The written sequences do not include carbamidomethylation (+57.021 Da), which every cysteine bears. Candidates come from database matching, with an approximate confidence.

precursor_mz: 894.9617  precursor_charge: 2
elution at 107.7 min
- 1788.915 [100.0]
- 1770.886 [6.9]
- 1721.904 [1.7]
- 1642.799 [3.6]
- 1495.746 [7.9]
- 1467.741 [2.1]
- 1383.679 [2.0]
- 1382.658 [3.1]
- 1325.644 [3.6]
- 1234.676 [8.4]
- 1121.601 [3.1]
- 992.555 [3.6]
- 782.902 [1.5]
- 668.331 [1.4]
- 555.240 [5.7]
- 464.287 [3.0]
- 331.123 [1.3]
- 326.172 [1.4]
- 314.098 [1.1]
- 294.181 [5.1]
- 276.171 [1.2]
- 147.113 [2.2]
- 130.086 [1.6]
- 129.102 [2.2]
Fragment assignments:
129.102,y1-H2O
130.086,y1-NH3
147.113,y1
276.171,y2-H2O
294.181,y2
326.172,b3
331.123,int(TND)
464.287,y4
555.240,b5
668.331,b6
782.902,y14++
992.555,y9
1121.601,y10
1234.676,y11
1325.644,b12
1382.658,b13
1467.741,a14
1495.746,b14
1642.799,b15
1788.915,p
Best candidate: [Gln->pyro-Glu]-QLTNDLETARAEGLFK [confident]
Chemical formula: C78H125N21O27
Monoisotopic mass: 1787.9054 Da
Mass error: +1.9 ppm
Intensity explained: 93%
Residues the ladder does not order: Q1-L2, N4-D5, T8-E12

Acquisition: Origin (species): Salmonella enterica subsp. enterica serovar Typhimurium str. 14028S. Conditions of this sample: strain: 14028s (NCTC 12023); genotype: wild type; material: whole cell lysate; treatment: growth temperature 20 °C; medium: LB medium. The protease here was trypsin. Spectra from Q Exactive.